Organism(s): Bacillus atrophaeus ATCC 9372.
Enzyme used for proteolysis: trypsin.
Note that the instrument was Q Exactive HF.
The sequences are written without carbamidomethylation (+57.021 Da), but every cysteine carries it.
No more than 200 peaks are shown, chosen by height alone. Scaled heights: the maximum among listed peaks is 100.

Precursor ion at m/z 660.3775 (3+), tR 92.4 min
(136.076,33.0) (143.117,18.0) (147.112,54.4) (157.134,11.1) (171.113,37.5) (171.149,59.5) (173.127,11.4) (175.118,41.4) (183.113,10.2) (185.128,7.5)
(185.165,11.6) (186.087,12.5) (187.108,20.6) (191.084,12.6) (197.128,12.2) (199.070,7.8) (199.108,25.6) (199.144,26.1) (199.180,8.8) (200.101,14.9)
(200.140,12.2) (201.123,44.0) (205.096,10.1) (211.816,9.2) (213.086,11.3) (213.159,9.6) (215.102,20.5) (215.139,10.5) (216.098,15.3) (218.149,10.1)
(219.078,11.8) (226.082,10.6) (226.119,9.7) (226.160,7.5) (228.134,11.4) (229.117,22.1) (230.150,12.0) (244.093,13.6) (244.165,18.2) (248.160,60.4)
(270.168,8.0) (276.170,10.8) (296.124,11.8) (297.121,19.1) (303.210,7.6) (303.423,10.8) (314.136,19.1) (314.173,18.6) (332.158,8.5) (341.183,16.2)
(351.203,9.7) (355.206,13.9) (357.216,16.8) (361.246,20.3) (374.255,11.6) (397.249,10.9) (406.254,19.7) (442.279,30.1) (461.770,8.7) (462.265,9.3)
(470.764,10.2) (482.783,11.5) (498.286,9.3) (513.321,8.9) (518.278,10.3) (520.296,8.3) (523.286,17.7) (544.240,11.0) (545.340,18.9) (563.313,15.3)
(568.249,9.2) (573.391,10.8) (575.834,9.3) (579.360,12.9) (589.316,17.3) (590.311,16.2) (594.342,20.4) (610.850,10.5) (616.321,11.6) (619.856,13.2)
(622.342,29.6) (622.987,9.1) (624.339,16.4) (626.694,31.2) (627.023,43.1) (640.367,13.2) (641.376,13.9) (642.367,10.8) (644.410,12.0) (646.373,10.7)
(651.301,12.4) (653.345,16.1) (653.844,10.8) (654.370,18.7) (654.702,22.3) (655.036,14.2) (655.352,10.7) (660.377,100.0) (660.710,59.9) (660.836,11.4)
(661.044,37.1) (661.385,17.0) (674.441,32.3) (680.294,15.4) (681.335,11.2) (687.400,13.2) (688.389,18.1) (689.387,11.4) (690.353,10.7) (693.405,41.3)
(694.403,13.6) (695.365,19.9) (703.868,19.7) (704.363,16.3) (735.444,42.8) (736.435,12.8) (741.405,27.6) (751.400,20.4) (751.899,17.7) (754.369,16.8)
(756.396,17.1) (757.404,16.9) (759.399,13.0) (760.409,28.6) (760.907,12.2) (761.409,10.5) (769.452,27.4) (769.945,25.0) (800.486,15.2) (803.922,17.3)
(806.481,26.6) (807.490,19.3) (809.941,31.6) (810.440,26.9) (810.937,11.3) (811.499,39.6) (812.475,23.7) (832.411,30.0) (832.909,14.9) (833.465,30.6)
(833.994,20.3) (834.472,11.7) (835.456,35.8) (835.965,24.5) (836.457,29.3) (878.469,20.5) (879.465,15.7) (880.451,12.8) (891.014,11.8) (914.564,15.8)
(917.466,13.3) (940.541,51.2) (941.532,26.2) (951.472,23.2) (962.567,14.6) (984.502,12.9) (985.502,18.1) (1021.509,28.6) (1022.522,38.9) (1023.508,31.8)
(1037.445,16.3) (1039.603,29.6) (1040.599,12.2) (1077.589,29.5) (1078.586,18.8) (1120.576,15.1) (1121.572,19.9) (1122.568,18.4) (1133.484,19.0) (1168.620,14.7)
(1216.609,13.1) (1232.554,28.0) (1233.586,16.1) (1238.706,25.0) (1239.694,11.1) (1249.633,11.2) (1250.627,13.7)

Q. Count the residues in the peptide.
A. Number of residues: 18.

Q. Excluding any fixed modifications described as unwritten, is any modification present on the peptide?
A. No modification to report.

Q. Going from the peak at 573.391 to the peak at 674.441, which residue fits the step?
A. A difference of 101.050 is observed; it matches threonine (T), residue mass 101.048.

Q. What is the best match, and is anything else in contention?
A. TPDKSLVAQVEHTIVITK
Confidence in the match: high, 99%

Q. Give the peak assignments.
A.
660.377: precursor+++
248.160: y2
660.710: precursor+++ isotope
147.112: y1
940.541: y8
627.023: y17+++ isotope
811.499: y7
171.113: a2
661.044: precursor+++ 2nd isotope
674.441: y6
809.941: b15++
626.694: y17+++
1039.603: y9
760.409: b14++
741.405: b7
769.452: y14++
810.440: b15++ isotope
199.108: b2
1238.706: y11
654.702: precursor-H2O+++ isotope
751.400: b14-H2O++
594.342: y16+++
361.246: y3
703.868: b13++
406.254: y7++
314.136: b3
654.370: precursor-H2O+++
751.899: b14-H2O++ isotope
624.339: b6-H2O
341.183: int(PDK)
653.345: b12++
1168.620: b11
655.036: precursor-H2O+++ 2nd isotope
619.856: y11++
640.367: int(PDKSLV)
760.907: b14++ isotope
1040.599: y9 isotope
230.150: y2-H2O
891.014: y16++
296.124: b3-H2O
810.937: b15++ 2nd isotope
397.249: y7-H2O++
653.844: b12++ isotope
573.391: y5
610.850: y11-H2O++
761.409: b14++ 2nd isotope
470.764: b9++
575.834: y10-NH3++
462.265: y8-NH3++
461.770: y8-H2O++
520.296: b10++
Probable co-eluting peptide: VVDVEGQQVADFVAYHAK, charge 3, m/z 659.00; its peaks: b2 199.144, y2 218.149, b3 314.173, y3 355.206, y9 1021.509, y10 1120.576